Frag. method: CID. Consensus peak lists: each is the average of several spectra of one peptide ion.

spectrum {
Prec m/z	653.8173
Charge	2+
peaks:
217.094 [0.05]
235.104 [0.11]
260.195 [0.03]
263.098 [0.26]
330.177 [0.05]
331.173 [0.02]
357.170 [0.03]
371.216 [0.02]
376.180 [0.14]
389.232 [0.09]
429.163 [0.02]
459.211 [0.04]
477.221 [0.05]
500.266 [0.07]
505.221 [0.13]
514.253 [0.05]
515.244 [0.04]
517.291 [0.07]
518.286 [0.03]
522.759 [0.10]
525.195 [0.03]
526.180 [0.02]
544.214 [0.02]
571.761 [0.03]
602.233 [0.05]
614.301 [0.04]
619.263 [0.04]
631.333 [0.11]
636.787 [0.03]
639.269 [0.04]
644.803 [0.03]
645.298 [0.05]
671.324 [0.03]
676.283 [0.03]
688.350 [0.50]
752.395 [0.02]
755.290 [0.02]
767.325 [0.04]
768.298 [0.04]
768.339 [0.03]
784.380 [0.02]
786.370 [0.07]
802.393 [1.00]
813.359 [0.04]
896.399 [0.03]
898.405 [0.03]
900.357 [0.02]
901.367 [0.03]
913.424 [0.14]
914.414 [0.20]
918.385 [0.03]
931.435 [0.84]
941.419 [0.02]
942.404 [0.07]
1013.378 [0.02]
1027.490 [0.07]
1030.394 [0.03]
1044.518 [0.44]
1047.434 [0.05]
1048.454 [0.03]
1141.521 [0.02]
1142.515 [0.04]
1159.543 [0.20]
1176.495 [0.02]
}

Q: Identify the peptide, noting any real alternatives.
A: FDLENGNQELK, probability 99%

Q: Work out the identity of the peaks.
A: 802.393 = y7, 931.435 = y8, 688.350 = y6, 1044.518 = y9, 263.098 = b2, 914.414 = y8-NH3, 1159.543 = y10, 376.180 = b3, 913.424 = y8-H2O, 505.221 = b4, 235.104 = a2, 631.333 = y5, 522.759 = y9²⁺, 389.232 = y3, 517.291 = y4, 1027.490 = y9-NH3, 500.266 = y4-NH3, 514.253 = y9-NH3²⁺, 1047.434 = b9, 645.298 = parent-NH3²⁺, 477.221 = a4, 602.233 = b5-NH3, 619.263 = b5, 614.301 = y5-NH3, 644.803 = parent-H2O²⁺, 571.761 = y10-NH3²⁺, 901.367 = b8-NH3, 1030.394 = b9-NH3, 518.286 = y4 iso1, 357.170 = internal LEN, 1048.454 = b9 iso1, 260.195 = y2, 676.283 = b6, 671.324 = y6-NH3, 918.385 = b8, 1141.521 = y10-H2O, 429.163 = internal GNQE, 784.380 = y7-H2O